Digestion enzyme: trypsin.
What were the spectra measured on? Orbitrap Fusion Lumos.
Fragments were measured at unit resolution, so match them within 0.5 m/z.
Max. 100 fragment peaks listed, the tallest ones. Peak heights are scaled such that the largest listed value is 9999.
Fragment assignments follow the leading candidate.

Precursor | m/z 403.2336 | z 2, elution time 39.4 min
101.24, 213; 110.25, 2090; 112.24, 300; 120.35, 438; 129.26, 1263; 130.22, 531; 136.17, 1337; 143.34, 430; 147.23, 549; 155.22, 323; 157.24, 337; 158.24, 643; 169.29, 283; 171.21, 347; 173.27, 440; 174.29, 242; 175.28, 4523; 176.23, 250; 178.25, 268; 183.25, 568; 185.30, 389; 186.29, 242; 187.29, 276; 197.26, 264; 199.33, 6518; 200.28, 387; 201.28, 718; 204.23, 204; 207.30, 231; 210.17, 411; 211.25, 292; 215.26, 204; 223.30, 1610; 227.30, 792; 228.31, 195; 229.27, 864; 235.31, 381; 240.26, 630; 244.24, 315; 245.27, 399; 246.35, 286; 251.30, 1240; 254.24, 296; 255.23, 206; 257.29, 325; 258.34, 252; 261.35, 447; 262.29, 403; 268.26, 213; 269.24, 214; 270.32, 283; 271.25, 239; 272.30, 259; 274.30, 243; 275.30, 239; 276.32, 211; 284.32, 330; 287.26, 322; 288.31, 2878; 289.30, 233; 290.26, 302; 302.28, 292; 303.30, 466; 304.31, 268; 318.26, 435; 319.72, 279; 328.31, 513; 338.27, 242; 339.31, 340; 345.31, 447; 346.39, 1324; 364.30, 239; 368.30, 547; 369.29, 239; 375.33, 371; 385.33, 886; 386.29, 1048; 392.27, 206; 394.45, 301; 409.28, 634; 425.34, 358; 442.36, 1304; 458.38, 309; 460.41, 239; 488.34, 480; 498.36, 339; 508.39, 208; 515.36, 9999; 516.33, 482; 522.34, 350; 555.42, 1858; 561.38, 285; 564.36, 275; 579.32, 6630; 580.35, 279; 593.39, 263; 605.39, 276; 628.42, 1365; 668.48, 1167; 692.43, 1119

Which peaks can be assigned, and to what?
y1+ +R	175.28
y3+ +M[Oxidation]S	409.28
y4+ +I	522.34
y5+ +G	579.32
y6+ +I	692.43
b2+ +LI	227.30
b3+ +G	284.32
y2-H2O+	244.24
y3-NH3+	392.27
y5-H2O+	561.38
a2+	199.33
y5+ M+1	580.35

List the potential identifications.
LIGIM[Oxidation]SR
ID confidence: confident
Other contenders: none found

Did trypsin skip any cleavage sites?
None present.

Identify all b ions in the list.
b2 and b3.